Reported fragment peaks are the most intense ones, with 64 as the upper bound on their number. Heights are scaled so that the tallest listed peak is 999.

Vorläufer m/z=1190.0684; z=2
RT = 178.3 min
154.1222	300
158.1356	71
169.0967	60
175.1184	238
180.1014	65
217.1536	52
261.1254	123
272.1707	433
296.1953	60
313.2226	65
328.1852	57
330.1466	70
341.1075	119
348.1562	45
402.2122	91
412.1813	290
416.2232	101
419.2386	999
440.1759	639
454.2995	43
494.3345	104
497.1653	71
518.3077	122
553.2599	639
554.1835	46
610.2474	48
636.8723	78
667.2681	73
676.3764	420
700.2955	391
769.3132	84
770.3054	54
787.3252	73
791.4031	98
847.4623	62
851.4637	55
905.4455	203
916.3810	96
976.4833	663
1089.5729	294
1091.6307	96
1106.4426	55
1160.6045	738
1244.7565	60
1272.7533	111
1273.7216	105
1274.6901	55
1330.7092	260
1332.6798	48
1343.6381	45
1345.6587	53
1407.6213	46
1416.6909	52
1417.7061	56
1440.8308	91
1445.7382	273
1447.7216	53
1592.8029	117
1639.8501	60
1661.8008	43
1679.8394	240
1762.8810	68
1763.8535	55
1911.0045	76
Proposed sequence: [Gln->pyro-Glu]-QNDVLM[Oxidation]SFDGIAIANDGTVPFR
How sure: 0.99
PTMs: cyclisation to pyroglutamate on the N-terminus and oxidation on M6
Molecular formula: C104H159N27O35S
Share of listed intensity explained: 73%
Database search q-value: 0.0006
Protein: Protease Do-like PDZ domain-containing protein (CHLRE_13g579901v5, A0A2K3D0A8)
Neutral mass: 2378.122 Da
Identified fragments: y1+ at 175.12; LM[Oxidation] internal at 261.13; DVL internal at 328.19; LM[Oxidation]S-H2O internal at 330.15; b3+ at 341.11; LM[Oxidation]S internal at 348.16; y3-NH3+ at 402.21; a4+ at 412.18; y3+ at 419.24; b4+ at 440.18; M[Oxidation]SFD internal at 497.17; y4+ at 518.31; b5+ at 553.26; y6+ at 676.38; b6+ at 700.30; b7-H2O+ at 769.31; b7-NH3+ at 770.31; b7+ at 787.33; y7+ at 791.40; y8+ at 905.45; b8-H2O+ at 916.38; y9+ at 976.48; y10+ at 1089.57; b10+ at 1106.44; y11+ at 1160.60; y13+ at 1330.71; y14+ at 1445.74; y15+ at 1592.80; y16+ at 1679.84; y17-CH4SO+ at 1762.88

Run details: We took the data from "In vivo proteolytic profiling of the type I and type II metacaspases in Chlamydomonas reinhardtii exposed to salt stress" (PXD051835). Organism of origin: Chlamydomonas reinhardtii. Cell lysis, protein N-termini and lysines butyrylated with light (wild type) or heavy 13C4 (mutant) NHS-butyrate, 1:1 mixing, ArgC-like trypsin digestion, SCX N-terminal peptide enrichment, methionine oxidation; nanoLC C18, Q Exactive HF DDA top-8. Protease: trypsin. The instrument in this experiment was Q Exactive HF; ions were fragmented by HCD.